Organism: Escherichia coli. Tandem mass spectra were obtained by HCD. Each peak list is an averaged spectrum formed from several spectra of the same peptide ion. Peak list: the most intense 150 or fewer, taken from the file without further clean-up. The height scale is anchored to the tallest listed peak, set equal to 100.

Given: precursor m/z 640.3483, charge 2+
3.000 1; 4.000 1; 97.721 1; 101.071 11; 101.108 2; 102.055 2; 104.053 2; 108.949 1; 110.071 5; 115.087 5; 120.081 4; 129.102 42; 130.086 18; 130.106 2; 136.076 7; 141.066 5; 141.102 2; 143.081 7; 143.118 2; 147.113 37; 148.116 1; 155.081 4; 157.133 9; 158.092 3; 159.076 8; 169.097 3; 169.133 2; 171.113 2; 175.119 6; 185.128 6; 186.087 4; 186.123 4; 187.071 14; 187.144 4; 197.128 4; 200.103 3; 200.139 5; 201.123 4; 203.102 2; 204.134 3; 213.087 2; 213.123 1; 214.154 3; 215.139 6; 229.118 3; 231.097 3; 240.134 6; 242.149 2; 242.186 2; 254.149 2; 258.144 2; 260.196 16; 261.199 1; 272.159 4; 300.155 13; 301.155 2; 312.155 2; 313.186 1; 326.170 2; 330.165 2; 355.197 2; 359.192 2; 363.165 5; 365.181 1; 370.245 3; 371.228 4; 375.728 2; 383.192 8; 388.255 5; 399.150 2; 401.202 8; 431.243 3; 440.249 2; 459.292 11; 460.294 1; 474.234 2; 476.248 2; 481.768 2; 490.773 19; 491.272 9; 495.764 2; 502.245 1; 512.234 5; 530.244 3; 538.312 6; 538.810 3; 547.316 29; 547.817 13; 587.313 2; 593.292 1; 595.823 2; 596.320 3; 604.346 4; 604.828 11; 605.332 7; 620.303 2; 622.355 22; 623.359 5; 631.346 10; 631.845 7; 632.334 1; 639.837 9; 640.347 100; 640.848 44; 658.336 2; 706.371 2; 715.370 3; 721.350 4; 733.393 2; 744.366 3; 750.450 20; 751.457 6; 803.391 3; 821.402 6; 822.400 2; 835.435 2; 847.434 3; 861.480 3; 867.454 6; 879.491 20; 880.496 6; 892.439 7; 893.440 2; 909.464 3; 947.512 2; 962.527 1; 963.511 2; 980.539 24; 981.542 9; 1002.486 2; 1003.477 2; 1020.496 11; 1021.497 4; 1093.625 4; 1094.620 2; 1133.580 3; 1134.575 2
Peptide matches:
1. ADLTEKYAQIK 99%
Modified residues: none | Elemental formula: C57H94N14O19 | Calculated monoisotopic mass: 1278.6820 Da | Explained intensity: 83% | From protein: 5-methyltetrahydropteroyltriglutamate--homocysteine methyltransferase (metE, P25665) | Protein positions: 299-309 | Residues whose order the peaks leave open: none
Peak labels: 640.347 parent^2, 640.848 parent^2+i, 129.102 y1-18, 147.113 y1, 547.316 y9^2, 980.539 y8, 622.355 y5, 879.491 y7, 750.450 y6, 490.773 y8^2, 130.086 y1-17, 260.196 y2, 187.071 b2, 547.817 y9^2+i, 300.155 b3, 459.292 y4, 1020.496 b9, 101.071 imm Q, 604.828 y10^2, 631.346 parent-18^2, 981.542 y8+i, 491.272 y8^2+i, 401.202 b4, 159.076 a2, 383.192 b4-18, 892.439 b8, 631.845 parent-18^2+i, 605.332 y10^2+i, 136.076 imm Y, 880.496 y7+i, 240.134 EK-18 internal, 215.139 LT internal, 538.312 y9-18^2, 821.402 b7, 751.457 y6+i, 623.359 y5+i, 512.234 b5-18, 388.255 y3, 363.165 YAQ internal, 197.128 LT-18 internal, 1093.625 y9, 201.123 DL-28 internal, 1021.497 b9+i, 272.159 a3, 187.144 LT-28 internal, 371.228 y3-17, 530.244 b5, 538.810 y9-18^2+i, 431.243 y7-18^2, 214.154 QI-28 internal, 803.391 b7-18, 1133.580 b10, 231.097 TE internal, 596.320 y10-17^2, 370.245 y3-18, 200.103 AQ internal, 861.480 y7-18, 229.118 DL internal, 595.823 y10-18^2, 213.087 TE-18 internal, 242.186 y2-18, 102.055 imm E, 893.440 b8+i, 312.155 DLT-18 internal, 258.144 EK internal, 375.728 y6^2, 1002.486 b9-18, 440.249 y7^2, 1094.620 y9+i, 963.511 y8-17, 1003.477 b9-18+i, 242.149 QI internal, 658.336 b6, 330.165 DLT internal, 476.248 YAQI internal, 130.106 y1-18+i, 822.400 b7+i, 359.192 TEK internal, 203.102 TE-28 internal, 481.768 y8-18^2, 301.155 b3+i, 1134.575 b10+i, 101.108 imm K, 460.294 y4+i, 962.527 y8-18, 502.245 a5, 261.199 y2+i, 148.116 y1+i, 313.186 AQI internal